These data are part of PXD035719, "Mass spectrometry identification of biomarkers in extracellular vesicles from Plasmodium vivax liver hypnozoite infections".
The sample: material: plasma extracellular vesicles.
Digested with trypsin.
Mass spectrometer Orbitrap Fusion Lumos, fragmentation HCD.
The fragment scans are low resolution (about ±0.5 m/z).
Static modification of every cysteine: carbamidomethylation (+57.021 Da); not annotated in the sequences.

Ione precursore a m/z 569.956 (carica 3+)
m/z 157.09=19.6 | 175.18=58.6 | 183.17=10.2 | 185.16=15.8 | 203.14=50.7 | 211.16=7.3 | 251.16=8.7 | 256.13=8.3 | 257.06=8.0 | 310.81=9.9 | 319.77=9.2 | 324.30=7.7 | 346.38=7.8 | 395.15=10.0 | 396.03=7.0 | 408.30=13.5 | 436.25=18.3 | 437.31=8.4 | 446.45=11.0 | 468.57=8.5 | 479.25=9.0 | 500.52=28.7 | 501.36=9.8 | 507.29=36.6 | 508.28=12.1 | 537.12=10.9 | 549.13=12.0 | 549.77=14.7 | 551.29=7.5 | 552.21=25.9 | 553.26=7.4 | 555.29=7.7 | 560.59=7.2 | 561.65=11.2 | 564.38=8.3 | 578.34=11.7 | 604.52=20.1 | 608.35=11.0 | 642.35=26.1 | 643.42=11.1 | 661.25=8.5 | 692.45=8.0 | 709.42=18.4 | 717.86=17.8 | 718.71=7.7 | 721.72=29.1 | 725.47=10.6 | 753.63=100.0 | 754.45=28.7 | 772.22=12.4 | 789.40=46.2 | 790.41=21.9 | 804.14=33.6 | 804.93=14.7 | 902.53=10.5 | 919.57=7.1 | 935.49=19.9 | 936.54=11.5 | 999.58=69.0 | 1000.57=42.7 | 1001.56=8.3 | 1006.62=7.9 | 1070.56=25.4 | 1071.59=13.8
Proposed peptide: TTANLHAPIFSM(+15.99)NFK
Posterior probability: 99%
Mods: oxidation on M12 | Molecular formula: C77H118N20O22S | Bond coverage: 11 of 14 | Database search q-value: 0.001 | Neutral mass: 1706.846 Da | Residues whose order the peaks leave open: N4-L5, N13-K15
Fragment ions: a2 at 175.18, b2-H2O at 185.16, b2 at 203.14, b3-H2O at 256.13, b6(2+) at 319.77, b7-H2O(2+) at 346.38, y3 at 408.30, y12(3+) at 479.25, y8(2+) at 500.52, y4 at 555.29, y10(2+) at 604.52, y5 at 642.35, y5 13C at 643.42, b7-NH3 at 692.45, b7 at 709.42, y12(2+) at 717.86, y13(2+) at 753.63, y6 at 789.40, y6 13C at 790.41, y14(2+) at 804.14, y7 at 902.53, b9 at 919.57, y8 at 999.58, y8 13C at 1000.57, y9 at 1070.56, y9 13C at 1071.59